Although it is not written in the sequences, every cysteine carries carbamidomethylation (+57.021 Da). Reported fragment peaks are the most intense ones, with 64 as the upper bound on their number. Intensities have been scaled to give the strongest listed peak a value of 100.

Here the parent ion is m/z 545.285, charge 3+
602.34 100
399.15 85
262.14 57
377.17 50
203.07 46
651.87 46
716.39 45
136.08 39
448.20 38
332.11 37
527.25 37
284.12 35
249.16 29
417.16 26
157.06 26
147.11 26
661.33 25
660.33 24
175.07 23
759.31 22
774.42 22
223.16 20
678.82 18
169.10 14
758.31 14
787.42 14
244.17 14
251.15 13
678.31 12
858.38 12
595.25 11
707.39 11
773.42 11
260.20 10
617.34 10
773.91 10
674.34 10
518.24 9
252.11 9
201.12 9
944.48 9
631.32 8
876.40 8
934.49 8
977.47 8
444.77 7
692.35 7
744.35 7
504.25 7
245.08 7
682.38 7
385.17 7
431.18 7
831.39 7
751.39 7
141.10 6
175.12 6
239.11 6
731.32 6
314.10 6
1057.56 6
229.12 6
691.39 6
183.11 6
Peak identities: y1+ at 147.11; a2+ at 175.07; b2+ at 203.07; y2+ at 260.20; b3-H2O+ at 314.10; b3+ at 332.11; b4+ at 431.18; y8++ at 444.77; y11++ at 602.34; y12++ at 651.87; y13-H2O++ at 707.39; y13++ at 716.39; y14++ at 773.91
Candidates:
#1 SDEVLSDRVNASTLK 0.99
Cleavages seen: 7 of 14; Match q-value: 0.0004; Protein match: Glycine--tRNA ligase beta subunit (glyS, P67031); Location: 593-607; Taxon: Escherichia coli; Observed mass: 1632.833 Da; Order not shown by the fragments: L5-D7, R8-T13

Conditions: Organism of origin: Escherichia coli. The protease here was trypsin. Measured on Orbitrap Fusion Lumos.